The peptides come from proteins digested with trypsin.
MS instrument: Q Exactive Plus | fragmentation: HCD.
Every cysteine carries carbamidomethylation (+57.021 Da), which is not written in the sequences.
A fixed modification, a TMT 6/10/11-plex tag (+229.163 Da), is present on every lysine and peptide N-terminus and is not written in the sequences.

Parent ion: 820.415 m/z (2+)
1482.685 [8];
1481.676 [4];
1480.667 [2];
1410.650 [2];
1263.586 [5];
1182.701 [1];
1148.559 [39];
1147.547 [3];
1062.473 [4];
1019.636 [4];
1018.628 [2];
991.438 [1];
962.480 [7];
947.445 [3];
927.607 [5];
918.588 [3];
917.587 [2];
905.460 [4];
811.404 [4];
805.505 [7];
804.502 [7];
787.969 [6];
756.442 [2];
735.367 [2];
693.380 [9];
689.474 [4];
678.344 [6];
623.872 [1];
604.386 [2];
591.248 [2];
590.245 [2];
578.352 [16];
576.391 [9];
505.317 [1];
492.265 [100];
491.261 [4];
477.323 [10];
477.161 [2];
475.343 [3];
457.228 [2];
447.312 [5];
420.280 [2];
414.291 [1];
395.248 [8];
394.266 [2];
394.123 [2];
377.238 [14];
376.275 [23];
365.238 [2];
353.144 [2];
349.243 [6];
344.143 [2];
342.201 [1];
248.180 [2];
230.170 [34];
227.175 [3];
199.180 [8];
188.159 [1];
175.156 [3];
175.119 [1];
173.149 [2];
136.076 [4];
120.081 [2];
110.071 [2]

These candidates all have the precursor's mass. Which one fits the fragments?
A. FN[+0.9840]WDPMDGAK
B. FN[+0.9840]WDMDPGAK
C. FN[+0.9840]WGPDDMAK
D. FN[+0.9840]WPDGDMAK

Answer: C (FN[+0.9840]WGPDDMAK). The counts of b and y ions that match are 8 for A, 8 for B, 14 for C and 12 for D.

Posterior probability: 0.99
Assigned peaks: Imm-F = 120.081 | intact tag = 230.170 | a1 = 349.243 | y1 = 376.275 | b1 = 377.238 | y2 = 447.312 | b2 = 492.265 | y3 = 578.352 | b3 = 678.344 | y4 = 693.380 | b4 = 735.367 | precursor-H2O^2+ = 811.404 | y6 = 905.460 | b6 = 947.445 | y7 = 962.480 | b7 = 1062.473 | y8 = 1148.559 | y9 = 1263.586